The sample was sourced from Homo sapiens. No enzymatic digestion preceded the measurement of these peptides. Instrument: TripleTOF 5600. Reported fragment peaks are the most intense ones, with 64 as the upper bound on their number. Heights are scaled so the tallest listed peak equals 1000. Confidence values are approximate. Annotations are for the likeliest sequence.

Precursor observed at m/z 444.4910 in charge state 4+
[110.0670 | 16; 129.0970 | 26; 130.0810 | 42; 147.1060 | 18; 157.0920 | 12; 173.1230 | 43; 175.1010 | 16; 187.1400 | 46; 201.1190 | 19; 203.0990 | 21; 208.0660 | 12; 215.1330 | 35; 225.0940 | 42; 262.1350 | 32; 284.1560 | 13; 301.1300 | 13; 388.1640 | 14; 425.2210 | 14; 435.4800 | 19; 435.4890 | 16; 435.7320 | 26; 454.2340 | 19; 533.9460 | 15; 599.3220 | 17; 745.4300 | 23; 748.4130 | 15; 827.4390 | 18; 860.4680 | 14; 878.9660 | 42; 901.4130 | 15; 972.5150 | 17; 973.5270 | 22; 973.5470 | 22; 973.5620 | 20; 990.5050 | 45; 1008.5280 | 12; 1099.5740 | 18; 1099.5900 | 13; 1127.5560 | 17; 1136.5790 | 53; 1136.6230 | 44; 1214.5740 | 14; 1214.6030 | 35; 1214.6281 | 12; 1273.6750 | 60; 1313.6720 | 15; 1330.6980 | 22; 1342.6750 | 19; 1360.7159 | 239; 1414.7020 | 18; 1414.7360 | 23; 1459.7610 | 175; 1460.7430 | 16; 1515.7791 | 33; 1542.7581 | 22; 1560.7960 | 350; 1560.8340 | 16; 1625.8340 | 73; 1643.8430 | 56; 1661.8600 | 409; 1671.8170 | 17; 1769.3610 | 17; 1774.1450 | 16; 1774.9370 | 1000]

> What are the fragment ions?
y_2+ +DK 262.1350; y_6+ 745.4300; y_7+ +D 860.4680; y_8+ +L 973.5270; y_9+ +Y 1136.5790; y_10+ +H 1273.6750; y_10+++ 425.2210; y_11+ +S 1360.7159; y_11+++ 454.2340; y_12+ +V 1459.7610; y_13+ +T 1560.7960; y_14+ +T 1661.8600; b_2+ +IT 215.1330; b_12+ 1414.7360; y_11-H2O+ 1342.6750; y_13-H2O+ 1542.7581; y_14-H2O+ 1643.8430; b_13-H2O++ 748.4130; a_2+ 187.1400; prec+ 1774.9370; internal TT 203.0990; internal SH 225.0940; internal HY 301.1300; internal SHY 388.1640; y_12+ isotope 1460.7430

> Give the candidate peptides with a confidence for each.
ITTVSHYLDREVVDK (99%)

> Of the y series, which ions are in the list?
y2, y6, y7, y8, y9, y10, y11, y12, y13 and y14.

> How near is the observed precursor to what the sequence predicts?
From the calculated m/z, 444.4888, an error of +4.9 ppm follows.

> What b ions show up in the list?
b2 and b12.